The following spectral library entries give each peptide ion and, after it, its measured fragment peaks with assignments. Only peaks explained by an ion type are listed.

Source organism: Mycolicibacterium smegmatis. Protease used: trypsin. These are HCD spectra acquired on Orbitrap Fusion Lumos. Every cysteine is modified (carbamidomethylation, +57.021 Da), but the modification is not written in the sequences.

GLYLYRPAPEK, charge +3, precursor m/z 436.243
(129.102 19) "y1-H2O"
(130.086 18) "y1-NH3"
(136.075 91) "immonium Y"
(143.117 100) "a2"
(147.112 30) "y1"
(171.112 14) "b2"
(227.101 8) "internal PE"
(249.158 40) "internal LY-CO"
(277.153 10) "internal LY"
(320.170 6) "internal YR"
(373.206 19) "y3"
(430.733 31) "y7++"
(487.275 38) "y8++"
(541.295 7) "y5"
(568.806 49) "y9++"
(596.317 10) "internal YLYR"
(697.398 6) "y6"
(860.457 26) "y7"
(973.538 8) "y8"
Confidence in the match: 99%

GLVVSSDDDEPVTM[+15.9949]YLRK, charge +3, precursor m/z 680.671
(171.112 30) "b2"
(171.148 21) "internal VV-CO"
(175.071 4) "internal SS"
(187.107 4) "internal VS"
(199.143 9) "internal VV"
(231.060 2) "internal DD"
(270.180 59) "b3"
(290.096 3) "internal SSD"
(303.212 7) "y2"
(341.252 3) "a4"
(346.086 4) "internal DDD"
(369.248 4) "b4"
(405.123 5) "internal SSDD"
(416.296 3) "y3"
(433.118 5) "internal SDDD"
(456.279 3) "b5"
(512.284 16) "y8++"
(567.800 10) "y9-H2O++"
(576.805 8) "y9++"
(579.358 7) "y4"
(634.318 6) "y10++"
(691.832 15) "y11++"
(749.345 9) "y12++"
(760.861 6) "y13-CH4SO++"
(792.860 30) "y13++"
(804.378 25) "y14-CH4SO++"
(836.377 100) "y14++"
(885.910 65) "y15++"
(903.446 6) "y16-CH4SO++"
(935.443 11) "y16++"
(959.563 21) "y8-CH4SO"
(1023.560 54) "y8"
(1088.607 5) "y9-CH4SO"
(1152.602 6) "y9"
(1267.622 5) "y10"
Confidence in the match: 99%

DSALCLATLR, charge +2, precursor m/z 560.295
(185.055 33) "b2-H2O"
(256.092 65) "b3-H2O"
(274.102 26) "b3"
(389.250 18) "y3"
(460.285 22) "y4"
(573.371 40) "y5"
(733.399 100) "y6"
(846.487 25) "y7"
Confidence in the match: 99%

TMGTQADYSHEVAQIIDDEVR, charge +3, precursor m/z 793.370
(159.076 6) "internal GT"
(175.118 10) "y1"
(205.100 100) "a2"
(233.094 30) "b2"
(274.186 13) "y2"
(290.116 9) "b3"
(403.228 20) "y3"
(518.254 29) "y4"
(602.235 7) "b11-H2O++"
(633.281 38) "y5"
(712.361 13) "y12++"
(746.363 66) "y6"
(755.876 9) "y13++"
(837.408 13) "y14++"
(859.448 40) "y7"
(894.919 18) "y15++"
(930.433 24) "y16++"
(985.955 27) "y17-NH3++"
(987.507 23) "y8"
(1058.540 57) "y9"
(1064.993 22) "y19-NH3++"
(1073.501 89) "y19++"
(1157.610 33) "y10"
(1286.646 24) "y11"
(1423.711 10) "y12"
(1510.740 10) "y13"
Confidence in the match: 99%